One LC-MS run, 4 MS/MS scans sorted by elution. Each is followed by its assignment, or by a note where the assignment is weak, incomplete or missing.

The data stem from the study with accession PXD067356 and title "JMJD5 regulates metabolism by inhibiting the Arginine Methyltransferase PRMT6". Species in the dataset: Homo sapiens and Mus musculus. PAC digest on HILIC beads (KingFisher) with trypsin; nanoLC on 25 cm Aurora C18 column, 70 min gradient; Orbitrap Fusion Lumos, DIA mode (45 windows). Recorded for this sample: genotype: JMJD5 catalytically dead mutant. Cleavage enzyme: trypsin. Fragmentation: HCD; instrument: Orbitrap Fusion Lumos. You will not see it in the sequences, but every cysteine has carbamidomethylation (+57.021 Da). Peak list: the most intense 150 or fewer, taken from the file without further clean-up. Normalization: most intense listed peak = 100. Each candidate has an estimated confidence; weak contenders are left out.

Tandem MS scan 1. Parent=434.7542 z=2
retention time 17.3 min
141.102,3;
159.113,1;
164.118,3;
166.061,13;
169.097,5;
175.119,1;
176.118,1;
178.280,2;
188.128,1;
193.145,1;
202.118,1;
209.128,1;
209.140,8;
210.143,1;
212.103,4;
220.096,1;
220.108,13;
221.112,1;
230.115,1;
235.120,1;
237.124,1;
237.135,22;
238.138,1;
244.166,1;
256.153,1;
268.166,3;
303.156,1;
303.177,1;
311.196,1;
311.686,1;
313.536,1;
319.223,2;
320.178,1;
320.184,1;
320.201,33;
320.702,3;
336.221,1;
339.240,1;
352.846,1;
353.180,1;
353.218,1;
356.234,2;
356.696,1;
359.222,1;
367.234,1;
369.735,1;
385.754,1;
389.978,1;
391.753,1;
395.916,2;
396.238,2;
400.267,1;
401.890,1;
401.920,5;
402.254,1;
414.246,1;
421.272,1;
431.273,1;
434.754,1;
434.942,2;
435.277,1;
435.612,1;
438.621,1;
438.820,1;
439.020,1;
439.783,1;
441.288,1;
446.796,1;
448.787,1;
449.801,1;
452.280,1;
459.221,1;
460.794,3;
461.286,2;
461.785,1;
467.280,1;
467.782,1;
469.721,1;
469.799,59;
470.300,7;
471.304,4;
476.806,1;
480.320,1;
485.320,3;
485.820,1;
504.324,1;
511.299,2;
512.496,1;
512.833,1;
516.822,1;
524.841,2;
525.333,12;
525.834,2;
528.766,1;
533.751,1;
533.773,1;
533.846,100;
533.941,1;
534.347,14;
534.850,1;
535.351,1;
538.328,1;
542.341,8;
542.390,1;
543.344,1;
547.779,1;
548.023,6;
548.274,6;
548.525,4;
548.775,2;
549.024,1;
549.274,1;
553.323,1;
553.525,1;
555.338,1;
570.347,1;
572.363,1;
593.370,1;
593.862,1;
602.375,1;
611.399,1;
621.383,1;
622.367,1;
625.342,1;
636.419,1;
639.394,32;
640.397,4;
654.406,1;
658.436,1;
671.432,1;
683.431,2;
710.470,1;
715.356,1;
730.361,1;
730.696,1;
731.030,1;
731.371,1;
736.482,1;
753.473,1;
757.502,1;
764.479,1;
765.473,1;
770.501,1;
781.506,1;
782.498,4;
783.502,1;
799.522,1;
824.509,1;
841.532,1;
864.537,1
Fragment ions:
| m/z | ion |
|---|---|
| 320.20 | y6(2+) |
| 639.39 | y6 |
| 542.34 | y5 |
| 212.10 | b2-H2O |
| 640.40 | y6+i |
| 320.70 | y6(2+)+i |
| 268.17 | int. VPA |
| 396.24 | int. PAAR |
| 622.37 | y6-NH3 |
| 369.74 | y7(2+) |
| 400.27 | y3 |
| 543.34 | y5+i |
| 434.75 | precursor(2+) |
| 244.17 | y2 |
| 311.69 | y6-NH3(2+) |
| 202.12 | a2 |
| 230.12 | b2 |
| 625.34 | b6 |
First choice: (+43.01)-SVPAARPK
ID confidence: less likely, 30%

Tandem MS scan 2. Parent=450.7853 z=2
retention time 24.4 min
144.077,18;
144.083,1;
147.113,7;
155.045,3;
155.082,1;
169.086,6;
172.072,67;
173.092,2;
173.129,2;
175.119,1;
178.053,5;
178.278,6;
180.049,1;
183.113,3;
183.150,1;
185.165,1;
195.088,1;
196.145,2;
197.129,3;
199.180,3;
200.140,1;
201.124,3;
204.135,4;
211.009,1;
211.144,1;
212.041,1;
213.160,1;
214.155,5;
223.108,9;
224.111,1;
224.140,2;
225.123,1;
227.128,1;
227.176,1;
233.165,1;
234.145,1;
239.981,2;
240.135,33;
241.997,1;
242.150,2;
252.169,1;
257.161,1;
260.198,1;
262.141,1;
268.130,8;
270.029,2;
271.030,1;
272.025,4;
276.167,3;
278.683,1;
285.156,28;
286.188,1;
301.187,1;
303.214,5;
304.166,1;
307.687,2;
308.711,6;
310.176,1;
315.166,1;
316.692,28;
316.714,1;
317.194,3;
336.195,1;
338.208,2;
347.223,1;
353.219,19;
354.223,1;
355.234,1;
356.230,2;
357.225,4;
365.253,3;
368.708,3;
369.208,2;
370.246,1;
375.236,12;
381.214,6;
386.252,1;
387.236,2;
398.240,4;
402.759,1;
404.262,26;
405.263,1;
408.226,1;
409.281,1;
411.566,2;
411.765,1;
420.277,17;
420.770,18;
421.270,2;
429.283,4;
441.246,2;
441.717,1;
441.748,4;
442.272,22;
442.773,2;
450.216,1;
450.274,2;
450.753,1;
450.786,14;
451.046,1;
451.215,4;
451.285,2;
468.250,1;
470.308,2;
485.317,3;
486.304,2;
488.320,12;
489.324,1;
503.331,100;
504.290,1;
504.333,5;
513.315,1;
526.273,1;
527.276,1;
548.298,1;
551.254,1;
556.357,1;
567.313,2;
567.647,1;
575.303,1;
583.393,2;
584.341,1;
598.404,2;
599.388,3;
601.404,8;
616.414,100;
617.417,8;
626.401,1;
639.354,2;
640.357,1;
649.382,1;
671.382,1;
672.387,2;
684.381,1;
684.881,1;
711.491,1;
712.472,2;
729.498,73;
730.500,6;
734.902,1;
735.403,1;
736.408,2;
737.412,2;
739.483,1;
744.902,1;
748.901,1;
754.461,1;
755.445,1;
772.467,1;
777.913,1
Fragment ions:
| m/z | ion |
|---|---|
| 503.33 | y4 |
| 616.41 | y5 |
| 729.50 | y6 |
| 172.07 | b1 |
| 285.16 | b2 |
| 404.26 | y3 |
| 442.27 | precursor-NH3(2+) |
| 144.08 | a1 |
| 450.79 | precursor(2+) |
| 268.13 | b2-NH3 |
| 617.42 | y5+i |
| 147.11 | y1 |
| 308.71 | y5(2+) |
| 381.21 | b3-NH3 |
| 730.50 | y6+i |
| 504.33 | y4+i |
| 303.21 | y2 |
| 398.24 | b3 |
| 357.23 | int. VTR |
| 485.32 | y4-H2O |
| 365.25 | y6(2+) |
| 199.18 | int. II-CO |
| 201.12 | int. VT |
| 599.39 | y5-NH3 |
| 183.11 | int. VT-H2O |
| 712.47 | y6-NH3 |
| 486.30 | y4-NH3 |
| 173.13 | int. VT-CO |
| 442.77 | precursor-NH3(2+)+i |
| 451.29 | precursor(2+)+i |
| 598.40 | y5-H2O |
| 470.31 | int. IVTR |
| 387.24 | y3-NH3 |
| 257.16 | a2 |
| 227.18 | int. II |
| 185.17 | int. IV-CO |
| 405.26 | y3+i |
| 754.46 | b6 |
| 370.25 | a3 |
| 213.16 | int. IV |
| 286.19 | y2-NH3 |
| 711.49 | y6-H2O |
| 252.17 | y4(2+) |
| 386.25 | y3-H2O |
First choice: (+43.01)-QIIVTRK
ID confidence: highly likely, 85%
Mods: carbamylation on the N-terminus | Share of listed intensity explained: 64% | Bonds covered: 6 of 6 | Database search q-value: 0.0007 | Order not shown by the fragments: none

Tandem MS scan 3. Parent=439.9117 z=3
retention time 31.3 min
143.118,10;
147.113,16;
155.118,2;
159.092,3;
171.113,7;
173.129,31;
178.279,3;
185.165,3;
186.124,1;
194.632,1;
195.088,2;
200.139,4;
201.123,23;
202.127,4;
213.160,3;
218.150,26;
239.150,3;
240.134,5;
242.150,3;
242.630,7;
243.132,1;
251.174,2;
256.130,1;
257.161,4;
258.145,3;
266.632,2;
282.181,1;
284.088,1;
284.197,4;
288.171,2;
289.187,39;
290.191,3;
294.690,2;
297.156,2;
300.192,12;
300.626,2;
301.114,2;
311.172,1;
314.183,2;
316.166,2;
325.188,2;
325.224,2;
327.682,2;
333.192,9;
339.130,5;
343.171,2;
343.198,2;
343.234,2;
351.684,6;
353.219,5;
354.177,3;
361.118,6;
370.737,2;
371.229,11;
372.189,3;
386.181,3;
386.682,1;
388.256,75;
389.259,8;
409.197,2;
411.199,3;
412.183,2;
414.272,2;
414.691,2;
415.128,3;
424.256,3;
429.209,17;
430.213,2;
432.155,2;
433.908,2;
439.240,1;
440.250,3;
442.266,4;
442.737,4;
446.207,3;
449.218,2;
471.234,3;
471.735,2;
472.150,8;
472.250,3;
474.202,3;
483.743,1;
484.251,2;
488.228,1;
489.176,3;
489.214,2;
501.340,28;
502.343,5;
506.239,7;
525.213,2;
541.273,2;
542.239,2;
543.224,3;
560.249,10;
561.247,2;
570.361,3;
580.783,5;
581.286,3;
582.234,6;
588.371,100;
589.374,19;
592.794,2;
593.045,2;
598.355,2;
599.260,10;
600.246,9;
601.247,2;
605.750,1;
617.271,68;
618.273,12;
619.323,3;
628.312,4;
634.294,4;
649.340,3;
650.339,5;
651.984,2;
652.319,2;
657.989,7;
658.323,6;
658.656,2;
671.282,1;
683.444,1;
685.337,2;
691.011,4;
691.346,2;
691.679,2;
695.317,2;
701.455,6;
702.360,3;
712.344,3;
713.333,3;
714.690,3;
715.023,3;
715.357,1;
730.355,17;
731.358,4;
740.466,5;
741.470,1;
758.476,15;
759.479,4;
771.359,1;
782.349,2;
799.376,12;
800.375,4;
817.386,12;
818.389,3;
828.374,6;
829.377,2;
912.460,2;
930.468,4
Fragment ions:
| m/z | ion |
|---|---|
| 588.37 | y6 |
| 388.26 | y4 |
| 617.27 | b6 |
| 289.19 | y3 |
| 501.34 | y5 |
| 218.15 | y2 |
| 201.12 | y2-NH3 |
| 589.37 | y6+i |
| 429.21 | b4 |
| 730.36 | b7 |
| 147.11 | y1 |
| 758.48 | y8 |
| 817.39 | b8 |
| 618.27 | b6+i |
| 300.19 | int. SIV |
| 799.38 | b8-H2O |
| 371.23 | y4-NH3 |
| 599.26 | b6-H2O |
| 143.12 | int. GL-CO |
| 560.25 | b5 |
| 600.25 | b6-NH3 |
| 389.26 | y4+i |
| 171.11 | int. GL |
| 361.12 | int. N(+0.98)GMG |
| 701.46 | y7 |
| 740.47 | y8-H2O |
| 240.13 | b2-NH3 |
| 502.34 | y5+i |
| 930.47 | b9 |
| 200.14 | y2-H2O |
| 759.48 | y8+i |
| 284.20 | int. IVA |
| 731.36 | b7+i |
| 800.38 | b8-H2O+i |
| 257.16 | b2 |
| 202.13 | y2-NH3+i |
| 213.16 | int. IV |
| 354.18 | b3-H2O |
| 185.17 | int. IV-CO |
| 290.19 | y3+i |
| 570.36 | y6-H2O |
| 818.39 | b8+i |
| 239.15 | b2-H2O |
| 712.34 | b7-H2O |
| 713.33 | b7-NH3 |
| 242.15 | int. VAA |
| 411.20 | b4-H2O |
| 258.15 | int. GLS |
| 543.22 | b5-NH3 |
| 372.19 | b3 |
| 702.36 | a7 |
| 409.20 | b8(2+) |
| 294.69 | y6(2+) |
| 430.21 | b4+i |
| 370.74 | y8-H2O(2+) |
| 301.11 | int. QN(+0.98)G |
| 542.24 | b5-H2O |
| 412.18 | b4-NH3 |
| 300.63 | b6-NH3(2+) |
| 251.17 | y5(2+) |
| 432.16 | int. QN(+0.98)GM |
| 433.91 | precursor-H2O(3+) |
| 601.25 | b6-NH3+i |
| 912.46 | b9-H2O |
| 683.44 | y7-H2O |
| 741.47 | y8-H2O+i |
| 282.18 | int. SIV-H2O |
| 194.63 | y4(2+) |
First choice: KQN(+0.98)GMGLSIVAAK
ID confidence: almost certain, 98%
Mods: deamidation on N3 | Share of listed intensity explained: 72% | Bonds covered: 11 of 12 | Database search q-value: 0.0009 | Order not shown by the fragments: K1-Q2

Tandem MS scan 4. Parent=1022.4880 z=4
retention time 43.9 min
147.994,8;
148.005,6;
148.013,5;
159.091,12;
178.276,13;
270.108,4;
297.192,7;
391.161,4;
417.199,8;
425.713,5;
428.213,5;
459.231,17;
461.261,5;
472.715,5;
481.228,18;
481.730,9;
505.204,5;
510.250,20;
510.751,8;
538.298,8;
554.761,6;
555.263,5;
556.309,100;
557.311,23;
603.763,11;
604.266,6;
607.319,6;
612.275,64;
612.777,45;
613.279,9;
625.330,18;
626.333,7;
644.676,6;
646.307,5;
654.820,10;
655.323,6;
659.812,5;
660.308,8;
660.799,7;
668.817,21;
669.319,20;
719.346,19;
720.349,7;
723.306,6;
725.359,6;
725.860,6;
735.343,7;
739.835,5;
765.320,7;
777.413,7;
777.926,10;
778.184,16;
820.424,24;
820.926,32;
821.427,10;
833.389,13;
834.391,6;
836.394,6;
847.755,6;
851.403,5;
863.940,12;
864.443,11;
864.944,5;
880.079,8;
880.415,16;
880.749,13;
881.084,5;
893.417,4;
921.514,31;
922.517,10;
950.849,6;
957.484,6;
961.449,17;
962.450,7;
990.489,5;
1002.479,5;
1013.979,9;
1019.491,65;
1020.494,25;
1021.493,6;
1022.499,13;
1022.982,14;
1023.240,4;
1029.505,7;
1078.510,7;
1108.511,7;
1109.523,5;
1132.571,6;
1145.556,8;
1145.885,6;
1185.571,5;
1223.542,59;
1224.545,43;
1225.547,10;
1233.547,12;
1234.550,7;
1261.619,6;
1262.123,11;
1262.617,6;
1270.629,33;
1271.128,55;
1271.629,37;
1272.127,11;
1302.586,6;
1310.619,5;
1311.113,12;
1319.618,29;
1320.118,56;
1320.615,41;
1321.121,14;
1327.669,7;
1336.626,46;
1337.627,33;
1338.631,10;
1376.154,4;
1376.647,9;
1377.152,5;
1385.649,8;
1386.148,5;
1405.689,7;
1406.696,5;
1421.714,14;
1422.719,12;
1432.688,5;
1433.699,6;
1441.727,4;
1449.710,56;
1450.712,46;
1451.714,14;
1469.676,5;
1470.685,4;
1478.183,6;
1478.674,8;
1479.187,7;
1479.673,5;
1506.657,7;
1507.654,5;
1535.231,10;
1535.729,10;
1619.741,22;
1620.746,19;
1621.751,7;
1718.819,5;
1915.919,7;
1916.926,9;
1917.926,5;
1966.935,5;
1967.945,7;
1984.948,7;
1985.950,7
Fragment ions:
| m/z | ion |
|---|---|
| 556.31 | y5 |
| 1019.49 | y9 |
| 612.28 | b11(2+) |
| 1223.54 | b11 |
| 1449.71 | b13 |
| 1320.12 | y26(2+)+i |
| 1271.13 | y26-H3PO4(2+)+i |
| 1450.71 | b13+i |
| 1336.63 | b12 |
| 612.78 | b11(2+)+i |
| 1224.55 | b11+i |
| 1320.62 | y26(2+)+2i |
| 1271.63 | y26-H3PO4(2+)+2i |
| 1337.63 | b12+i |
| 1270.63 | y26-H3PO4(2+) |
| 921.51 | y9-H3PO4 |
| 1319.62 | y26(2+) |
| 1020.49 | y9+i |
| 557.31 | y5+i |
| 668.82 | b12(2+) |
| 510.25 | y9(2+) |
| 669.32 | b12(2+)+i |
| 719.35 | b7 |
| 625.33 | y6-H3PO4 |
| 481.23 | b9(2+) |
| 961.45 | b9 |
| 459.23 | b5 |
| 880.42 | y26(3+)+i |
| 1421.71 | a13 |
| 1321.12 | y26(2+)+3i |
| 1451.71 | b13+2i |
| 833.39 | b8 |
| 880.75 | y26(3+)+2i |
| 159.09 | W immonium |
| 1422.72 | a13+i |
| 1311.11 | y26-NH3(2+) |
| 603.76 | b11-NH3(2+) |
| 1272.13 | y26-H3PO4(2+)+3i |
| 1225.55 | b11+2i |
| 1338.63 | b12+2i |
| 922.52 | y9-H3PO4+i |
| 613.28 | b11(2+)+2i |
| 1376.65 | y27(2+)+i |
| 1916.93 | b18-NH3+i |
| 481.73 | b9(2+)+i |
| 510.75 | y9(2+)+i |
| 1478.67 | b29(2+)+i |
| 660.31 | b12-NH3(2+) |
| 538.30 | y5-H2O |
| 880.08 | y26(3+) |
| 417.20 | b8(2+) |
| 720.35 | b7+i |
| 626.33 | y6-H3PO4+i |
| 1984.95 | y38-NH3(2+) |
| 1108.51 | b10 |
| 1915.92 | b18-NH3 |
| 297.19 | int. PAK |
| 765.32 | int. PYNQFD |
| 1479.19 | b29(2+)+2i |
| 962.45 | b9+i |
| 1405.69 | y12 |
| 1132.57 | y10 |
| 723.31 | y6 |
| 1021.49 | y9+2i |
| 604.27 | b11-NH3(2+)+i |
| 834.39 | b8+i |
| 725.86 | b13(2+)+i |
| 1478.18 | b29(2+) |
| 554.76 | b10(2+) |
| 725.36 | b13(2+) |
| 1432.69 | y28(2+) |
| 505.20 | int. NQFD |
| 1377.15 | y27(2+)+2i |
| 555.26 | b10(2+)+i |
| 659.81 | b12-H2O(2+) |
| 1406.70 | y12+i |
| 881.08 | y26(3+)+3i |
| 461.26 | y9-H3PO4(2+) |
| 472.72 | b9-NH3(2+) |
| 1718.82 | b16 |
| 1109.52 | b10+i |
| 851.40 | y7 |
| 1310.62 | y26-H2O(2+) |
| 1469.68 | b29-NH3(2+) |
| 1917.93 | b18-NH3+2i |
| 1376.15 | y27(2+) |
| 893.42 | y17-NH3(2+) |
| 270.11 | int. PGD |
| 391.16 | int. QFD |
First choice: TRGGSPYNQFDIIPGDTLGGHTGPAGDSWLPAKS(+79.97)PPTNK
ID confidence: highly likely, 90%
Mods: phosphorylation on S34 | Share of listed intensity explained: 75% | Bonds covered: 15 of 38 | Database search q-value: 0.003 | Order not shown by the fragments: T1-S5, P6-Y7, P14-D16, T17-D27, S28-W29, P31-A32, P35-K39